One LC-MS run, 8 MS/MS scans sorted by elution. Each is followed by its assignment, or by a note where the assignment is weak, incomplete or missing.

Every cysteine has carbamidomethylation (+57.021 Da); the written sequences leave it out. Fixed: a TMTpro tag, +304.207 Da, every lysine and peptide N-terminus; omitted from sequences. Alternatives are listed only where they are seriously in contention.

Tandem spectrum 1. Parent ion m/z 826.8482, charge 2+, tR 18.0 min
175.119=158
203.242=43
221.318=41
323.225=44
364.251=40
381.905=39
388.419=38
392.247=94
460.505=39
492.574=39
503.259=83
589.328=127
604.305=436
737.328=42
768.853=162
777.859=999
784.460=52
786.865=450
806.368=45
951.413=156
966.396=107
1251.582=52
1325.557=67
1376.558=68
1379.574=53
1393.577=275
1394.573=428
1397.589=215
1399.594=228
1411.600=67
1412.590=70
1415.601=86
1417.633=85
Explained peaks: y_1 +R (175.119), y_4 +AQE (503.259), y_5 +T (604.305), y_7 +SD (806.368), y_8 +C (966.396), b_1 +S (392.247), b_3-H3PO4 (589.328), b_6-H3PO4 (951.413), a_1 (364.251), p-H3PO4++ (777.859)
Leading candidate: SQS[+79.9663]CSDTAQER
Reliability: 98%
Protein: E3 ubiquitin-protein ligase RNF169 (RNF169, Q8NCN4) | Protein's organism: Homo sapiens

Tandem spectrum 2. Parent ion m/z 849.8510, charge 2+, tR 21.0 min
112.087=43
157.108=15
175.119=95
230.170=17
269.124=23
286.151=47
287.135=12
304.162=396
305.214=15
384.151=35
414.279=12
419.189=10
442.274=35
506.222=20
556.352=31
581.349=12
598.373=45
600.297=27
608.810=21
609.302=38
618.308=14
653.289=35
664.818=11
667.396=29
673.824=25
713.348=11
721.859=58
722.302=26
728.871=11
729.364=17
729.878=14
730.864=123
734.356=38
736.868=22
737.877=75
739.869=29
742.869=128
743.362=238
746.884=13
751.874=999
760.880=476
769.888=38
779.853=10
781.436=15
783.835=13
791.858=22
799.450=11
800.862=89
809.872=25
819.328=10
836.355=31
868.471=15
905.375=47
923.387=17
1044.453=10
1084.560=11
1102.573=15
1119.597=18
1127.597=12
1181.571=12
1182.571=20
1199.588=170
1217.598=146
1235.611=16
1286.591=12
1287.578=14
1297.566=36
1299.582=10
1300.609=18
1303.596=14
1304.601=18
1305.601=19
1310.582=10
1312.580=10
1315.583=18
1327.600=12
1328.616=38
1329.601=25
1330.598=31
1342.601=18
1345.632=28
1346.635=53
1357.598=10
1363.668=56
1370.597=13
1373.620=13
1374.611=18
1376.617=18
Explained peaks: y_1 +R (175.119), y_2 +E (304.162), y_3 +D (419.189), y_4 +S (506.222), y_5 +F (653.289), b_1 +H (442.274), b_2 +R (598.373), y_1-H2O (157.108), y_2-H2O (286.151), y_2-NH3 (287.135), y_7-H3PO4 (836.355), b_2-NH3 (581.349), b_3-H3PO4 (667.396), b_4-H3PO4 (781.436), b_8-H3PO4 (1297.566), a_1 (414.279), p-H3PO4++ (800.862), imm R-NH3 (112.087), tag ion (305.214)
Leading candidate: HRS[+79.9663]NS[+79.9663]FSDER
Reliability: 95%
Protein: Neuroblast differentiation-associated protein AHNAK (AHNAK, Q09666) | Protein's organism: Homo sapiens

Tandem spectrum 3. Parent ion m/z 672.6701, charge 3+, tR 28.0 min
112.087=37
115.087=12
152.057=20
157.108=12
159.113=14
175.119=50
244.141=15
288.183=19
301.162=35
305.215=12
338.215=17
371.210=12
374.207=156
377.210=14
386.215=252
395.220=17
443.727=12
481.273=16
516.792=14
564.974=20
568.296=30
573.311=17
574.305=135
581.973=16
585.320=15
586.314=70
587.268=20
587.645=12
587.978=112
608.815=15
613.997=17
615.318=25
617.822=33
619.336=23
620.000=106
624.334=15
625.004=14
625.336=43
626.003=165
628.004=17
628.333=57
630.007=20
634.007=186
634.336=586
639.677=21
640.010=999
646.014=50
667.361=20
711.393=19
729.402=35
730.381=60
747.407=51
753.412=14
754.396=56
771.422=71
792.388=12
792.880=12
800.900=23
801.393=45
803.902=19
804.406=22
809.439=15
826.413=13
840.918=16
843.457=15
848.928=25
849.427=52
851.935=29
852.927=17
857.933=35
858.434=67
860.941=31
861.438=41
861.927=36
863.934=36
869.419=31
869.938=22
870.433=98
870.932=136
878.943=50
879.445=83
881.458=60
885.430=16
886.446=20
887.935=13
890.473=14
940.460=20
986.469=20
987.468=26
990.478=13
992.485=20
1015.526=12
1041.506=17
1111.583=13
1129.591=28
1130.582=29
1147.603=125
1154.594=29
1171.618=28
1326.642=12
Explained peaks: y_1 +R (175.119), b_2++ +NR (288.183), b_4 +GD (747.407), b_4++ (374.207), b_6++ +LT (481.273), b_7++ +A (516.792), b_8 +D (1147.603), b_8++ (574.305), b_9++ +S (617.822), b_10++ +V (667.361), b_12++ +QR (809.439), y_1-H2O (157.108), y_2-H3PO4 (244.141), y_3-H3PO4 (301.162), y_5-H3PO4 (585.320), y_7-H3PO4 (771.422), y_7-H3PO4++ (386.215), y_8-H3PO4 (886.446), y_8-H3PO4++ (443.727), y_11-H3PO4 (1171.618), y_11-H3PO4++ (586.314), b_4-H2O (729.402), b_4-NH3 (730.381), b_5-NH3 (843.457), b_8-H2O (1129.591), b_8-NH3 (1130.582), b_9-H2O++ (608.815), p-H3PO4+++ (640.010), imm R-NH3 (112.087), tag ion (305.215)
Leading candidate: NRGDLTADSVQRGS[+79.9663]R
Reliability: 99%
Protein: Guided entry of tail-anchored proteins factor CAMLG (CAMLG, P49069) | Protein's organism: Homo sapiens

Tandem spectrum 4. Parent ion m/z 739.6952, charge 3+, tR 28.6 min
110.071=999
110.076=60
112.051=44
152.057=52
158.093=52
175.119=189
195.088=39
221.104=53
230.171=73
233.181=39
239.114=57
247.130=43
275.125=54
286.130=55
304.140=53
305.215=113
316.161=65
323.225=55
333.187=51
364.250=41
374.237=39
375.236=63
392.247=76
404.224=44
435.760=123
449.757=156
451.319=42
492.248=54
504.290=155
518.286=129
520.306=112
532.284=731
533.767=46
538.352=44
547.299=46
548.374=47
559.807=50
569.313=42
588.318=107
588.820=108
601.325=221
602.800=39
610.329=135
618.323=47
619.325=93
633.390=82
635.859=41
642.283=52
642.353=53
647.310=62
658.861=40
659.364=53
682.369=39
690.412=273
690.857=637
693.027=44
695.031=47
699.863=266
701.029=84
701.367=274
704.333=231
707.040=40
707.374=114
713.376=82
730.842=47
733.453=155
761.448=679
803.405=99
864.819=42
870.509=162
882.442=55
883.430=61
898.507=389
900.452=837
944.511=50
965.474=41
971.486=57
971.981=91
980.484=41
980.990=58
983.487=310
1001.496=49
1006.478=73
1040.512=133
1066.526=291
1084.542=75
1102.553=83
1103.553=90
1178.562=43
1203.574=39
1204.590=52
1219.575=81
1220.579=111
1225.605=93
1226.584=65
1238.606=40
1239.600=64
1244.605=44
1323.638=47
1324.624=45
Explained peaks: y_1 +R (175.119), y_3 +GT (333.187), y_4 +A (404.224), y_6 +GA (532.284), y_7 +D (647.310), y_8 +G (704.333), y_9 +V (803.405), y_10 +P (900.452), b_1 +S (392.247), b_2 +Q (520.306), b_3 +L (633.390), b_4 +G (690.412), b_5 +A (761.448), b_6 +H (898.507), b_6++ (449.757), b_7++ +H (518.286), y_1-NH3 (158.093), y_3-NH3 (316.161), y_10-H2O (882.442), y_10-NH3 (883.430), y_11-H3PO4 (983.487), y_11-H3PO4++ (492.248), y_12-H3PO4 (1084.542), b_8-H2O++ (559.807), b_9-H3PO4++ (610.329), b_10-H3PO4++ (658.861), a_1 (364.250), a_5 (733.453), a_6 (870.509), p-H3PO4+++ (707.040), int(HT-H2O) (221.104), int(HT) (239.114), int(HH-CO) (247.130), int(HH) (275.125), imm H (110.071), tag ion (305.215), b_10-H3PO4++ 13C (659.364)
Leading candidate: SQLGAHHTT[+79.9663]PVGDGAAGTR
Reliability: 70%
Not ruled out: SQLGAHHT[+79.9663]TPVGDGAAGTR, 30%
The site of the modification is ambiguous.
Protein: Transmembrane protein 41B (TMEM41B, Q5BJD5) | Protein's organism: Homo sapiens

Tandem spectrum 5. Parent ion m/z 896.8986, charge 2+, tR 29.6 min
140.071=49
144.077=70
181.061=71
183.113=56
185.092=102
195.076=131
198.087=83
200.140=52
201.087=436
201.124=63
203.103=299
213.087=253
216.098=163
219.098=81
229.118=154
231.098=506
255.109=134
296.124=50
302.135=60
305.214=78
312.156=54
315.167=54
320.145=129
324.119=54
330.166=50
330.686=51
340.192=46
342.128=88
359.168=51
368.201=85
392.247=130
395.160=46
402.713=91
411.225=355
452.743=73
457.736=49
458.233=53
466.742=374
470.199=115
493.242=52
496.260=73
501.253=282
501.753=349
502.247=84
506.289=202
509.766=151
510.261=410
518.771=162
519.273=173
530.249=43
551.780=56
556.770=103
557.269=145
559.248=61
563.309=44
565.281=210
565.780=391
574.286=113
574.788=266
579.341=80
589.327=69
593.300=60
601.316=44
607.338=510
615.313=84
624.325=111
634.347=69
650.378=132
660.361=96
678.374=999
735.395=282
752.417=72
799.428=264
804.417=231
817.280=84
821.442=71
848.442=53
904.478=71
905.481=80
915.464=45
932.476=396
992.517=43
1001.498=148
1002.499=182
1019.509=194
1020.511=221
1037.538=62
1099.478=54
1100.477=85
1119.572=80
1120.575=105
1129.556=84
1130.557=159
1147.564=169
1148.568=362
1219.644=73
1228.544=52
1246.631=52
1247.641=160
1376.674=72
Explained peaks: y_2 +EA (219.098), y_3 +T (320.145), b_1 +S (392.247), b_2 +N (506.289), b_3 +T (607.338), b_4 +A (678.374), b_5 +G (735.395), y_2-H2O (201.087), y_3-H2O (302.135), y_5-H2O (530.249), b_3-H2O (589.327), b_4-H2O (660.361), b_6-H3PO4 (804.417), b_7-H3PO4 (932.476), b_8-H3PO4 (1019.509), b_8-H2O (1099.478), b_9-H3PO4 (1147.564), b_10-H3PO4 (1246.631), a_3 (579.341), a_4 (650.378), int(VET-H2O) (312.156), int(SQV) (315.167), int(VET) (330.166), tag ion (305.214), b_8-H3PO4 13C (1020.511)
Leading candidate: SNTAGS[+79.9663]QSQVETEA
Reliability: 99%
Protein: Peptidyl-prolyl cis-trans isomerase FKBP4 (FKBP4, Q02790) | Protein's organism: Homo sapiens

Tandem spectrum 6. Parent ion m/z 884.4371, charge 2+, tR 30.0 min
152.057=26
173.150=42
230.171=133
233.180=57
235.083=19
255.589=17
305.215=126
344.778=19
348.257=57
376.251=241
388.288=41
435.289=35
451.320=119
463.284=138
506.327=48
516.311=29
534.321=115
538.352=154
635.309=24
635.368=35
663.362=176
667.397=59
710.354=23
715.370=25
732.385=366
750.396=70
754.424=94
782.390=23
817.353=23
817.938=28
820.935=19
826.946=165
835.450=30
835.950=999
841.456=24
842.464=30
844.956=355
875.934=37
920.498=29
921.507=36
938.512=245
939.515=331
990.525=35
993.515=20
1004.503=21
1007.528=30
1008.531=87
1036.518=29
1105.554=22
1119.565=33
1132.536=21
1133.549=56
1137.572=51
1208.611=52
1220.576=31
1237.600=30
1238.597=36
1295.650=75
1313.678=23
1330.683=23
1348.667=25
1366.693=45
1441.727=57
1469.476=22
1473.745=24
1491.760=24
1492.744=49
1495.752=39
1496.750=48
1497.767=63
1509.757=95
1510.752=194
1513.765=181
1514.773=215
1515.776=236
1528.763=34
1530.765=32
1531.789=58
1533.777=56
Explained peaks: y_1 +K (451.320), y_2 +S (538.352), y_3 +E (667.397), y_4 +S (754.424), y_5 +S (841.456), y_6 +P (938.512), b_1 +A (376.251), b_2 +S (463.284), b_3 +A (534.321), b_4 +E (663.362), y_6-H2O (920.498), y_7-H3PO4 (1007.528), b_3-H2O (516.311), b_5-H3PO4 (732.385), b_9-H3PO4 (1132.536), a_1 (348.257), a_2 (435.289), a_3 (506.327), a_4 (635.368), p-H3PO4++ (835.450), tag ion (305.215)
Leading candidate: ASAES[+79.9663]PSSESK
Reliability: 99%
Protein: Phosphatidylinositol 4,5-bisphosphate 3-kinase catalytic subunit gamma isoform (PIK3CG, P48736) | Protein's organism: Homo sapiens

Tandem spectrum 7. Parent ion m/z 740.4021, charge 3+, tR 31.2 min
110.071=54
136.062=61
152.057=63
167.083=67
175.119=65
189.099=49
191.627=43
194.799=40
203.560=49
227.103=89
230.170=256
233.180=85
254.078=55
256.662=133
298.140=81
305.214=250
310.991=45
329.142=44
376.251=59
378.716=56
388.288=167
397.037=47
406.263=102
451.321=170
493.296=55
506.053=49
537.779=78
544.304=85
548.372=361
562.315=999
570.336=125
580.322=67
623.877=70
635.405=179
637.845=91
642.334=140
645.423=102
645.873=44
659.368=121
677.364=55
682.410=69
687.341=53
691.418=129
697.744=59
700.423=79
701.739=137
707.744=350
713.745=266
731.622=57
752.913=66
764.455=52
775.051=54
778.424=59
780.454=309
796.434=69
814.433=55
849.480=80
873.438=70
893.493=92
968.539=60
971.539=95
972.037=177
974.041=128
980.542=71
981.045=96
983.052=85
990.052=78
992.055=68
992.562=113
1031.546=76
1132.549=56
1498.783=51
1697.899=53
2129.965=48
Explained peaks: y_1 +K (451.321), y_2 +P (548.372), y_3 +S (635.405), y_4 +E (764.455), y_5 +E (893.493), y_8++ +PHK (780.454), b_1 +T (406.263), b_2 +S (493.296), b_3-H3PO4 (562.315), b_4-H3PO4 (659.368), b_5-H3PO4 (796.434), p-H3PO4+++ (707.744), int(KEES) (778.424), imm H (110.071), tag ion (305.214)
Leading candidate: TSS[+79.9663]PHKEESPK
Reliability: 98%
Protein: Poly(A) polymerase alpha (PAPOLA, P51003) | Protein's organism: Homo sapiens

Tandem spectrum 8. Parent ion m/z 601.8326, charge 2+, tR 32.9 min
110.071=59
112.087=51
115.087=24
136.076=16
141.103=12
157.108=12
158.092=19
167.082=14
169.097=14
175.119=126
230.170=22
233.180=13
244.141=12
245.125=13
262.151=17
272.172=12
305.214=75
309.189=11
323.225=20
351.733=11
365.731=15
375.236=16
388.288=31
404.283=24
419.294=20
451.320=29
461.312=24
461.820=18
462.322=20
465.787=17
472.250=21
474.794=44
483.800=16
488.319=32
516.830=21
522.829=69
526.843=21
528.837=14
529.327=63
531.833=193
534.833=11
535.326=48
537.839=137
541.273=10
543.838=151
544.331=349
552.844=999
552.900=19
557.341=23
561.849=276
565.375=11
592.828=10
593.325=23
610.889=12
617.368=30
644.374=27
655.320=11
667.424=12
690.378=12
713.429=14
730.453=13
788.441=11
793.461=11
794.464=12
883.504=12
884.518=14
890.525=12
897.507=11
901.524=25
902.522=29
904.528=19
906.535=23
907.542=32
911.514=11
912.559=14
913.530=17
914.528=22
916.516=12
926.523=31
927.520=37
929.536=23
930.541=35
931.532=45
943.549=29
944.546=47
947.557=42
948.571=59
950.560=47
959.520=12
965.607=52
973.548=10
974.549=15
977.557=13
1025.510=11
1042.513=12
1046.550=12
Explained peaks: y_1 +R (175.119), y_2 +S (262.151), y_3 +L (375.236), y_4 +L (488.319), y_5 +S[+79.9663] (655.320), b_1 +R (461.312), y_1-H2O (157.108), y_1-NH3 (158.092), y_2-H2O (244.141), y_2-NH3 (245.125), y_5-H3PO4 (557.341), y_6-H3PO4 (644.374), b_3-H3PO4 (617.368), b_4-H3PO4 (730.453), b_4-H3PO4++ (365.731), b_6-H3PO4++ (465.787), p-H3PO4++ (552.844), p-H2O++ (592.828), p-NH3++ (593.325), imm R-NH3 (112.087), tag ion (305.214)
Leading candidate: RSS[+79.9663]LLSR
Reliability: 90%
Not ruled out: RS[+79.9663]SLLSR, 10%
The site of the modification is ambiguous.
Protein: Bcl-2-like protein 11 (BCL2L11, O43521) | Protein's organism: Homo sapiens

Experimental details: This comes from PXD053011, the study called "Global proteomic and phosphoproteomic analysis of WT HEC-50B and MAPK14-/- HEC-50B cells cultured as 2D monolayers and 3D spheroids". The sample was sourced from Homo sapiens. Experimental condition: strain: HEC-50B; material: cells; time: 12 days culture; extract: phosphopeptides (Fe-NTA enrichment); mixed conditions: wild type and MAPK14 knockout, 2D monolayer and 3D spheroid; fraction: 2. Protein digestion was performed with trypsin. Data were collected with HCD fragmentation on Orbitrap Exploris 480.